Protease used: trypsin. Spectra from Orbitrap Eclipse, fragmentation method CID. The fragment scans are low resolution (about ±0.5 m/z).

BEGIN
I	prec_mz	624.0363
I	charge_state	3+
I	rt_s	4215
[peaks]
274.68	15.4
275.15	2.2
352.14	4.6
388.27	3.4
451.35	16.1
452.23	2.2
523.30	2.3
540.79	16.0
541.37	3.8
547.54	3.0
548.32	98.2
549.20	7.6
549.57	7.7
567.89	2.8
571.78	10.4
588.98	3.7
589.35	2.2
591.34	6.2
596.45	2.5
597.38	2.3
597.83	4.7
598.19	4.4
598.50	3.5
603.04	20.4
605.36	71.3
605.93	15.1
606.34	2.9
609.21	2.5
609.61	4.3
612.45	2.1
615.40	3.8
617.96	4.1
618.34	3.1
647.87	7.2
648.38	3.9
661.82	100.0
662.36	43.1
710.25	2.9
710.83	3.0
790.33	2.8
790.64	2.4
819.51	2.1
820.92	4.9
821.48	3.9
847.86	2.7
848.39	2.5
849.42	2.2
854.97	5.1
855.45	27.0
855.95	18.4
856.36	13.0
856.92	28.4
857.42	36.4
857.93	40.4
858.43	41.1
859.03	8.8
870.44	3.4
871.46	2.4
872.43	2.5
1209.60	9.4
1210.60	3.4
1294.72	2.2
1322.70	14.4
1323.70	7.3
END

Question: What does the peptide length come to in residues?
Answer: A total of 10 residues.

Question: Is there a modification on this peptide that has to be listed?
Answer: Yes. To be listed: a TMTpro tag on the N-terminus and a TMTpro tag on K10.

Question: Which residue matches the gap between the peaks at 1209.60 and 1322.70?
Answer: The residue mass of leucine or isoleucine (L/I) is 113.08, which matches the gap of 113.10.

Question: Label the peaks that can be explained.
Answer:
y(1) +K[TMTpro] 451.35
y(2) +P 548.32
y(2)^2 274.68
b(6)^2 540.79
b(7) +E 1209.60
b(7)^2 605.36
b(8) +L 1322.70
b(8)^2 661.82
y(1) isotope 452.23
y(2) isotope 549.20
b(7) isotope 1210.60
b(8) isotope 1323.70

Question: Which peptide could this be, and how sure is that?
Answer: [TMTpro]-RIEFTEELPK[TMTpro], 0.99

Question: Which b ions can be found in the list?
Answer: b6, b7 and b8.

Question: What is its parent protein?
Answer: Acetyl-coenzyme A synthetase (KY5_6513, A0A291QII7), residues 534 to 543.

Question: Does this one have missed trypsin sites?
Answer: missed=1; after R1.

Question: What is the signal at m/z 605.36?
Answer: The peak at m/z 605.36 is the ion b(7)^2, which here means the first 7 residues (RIEFTEE), charge 2+.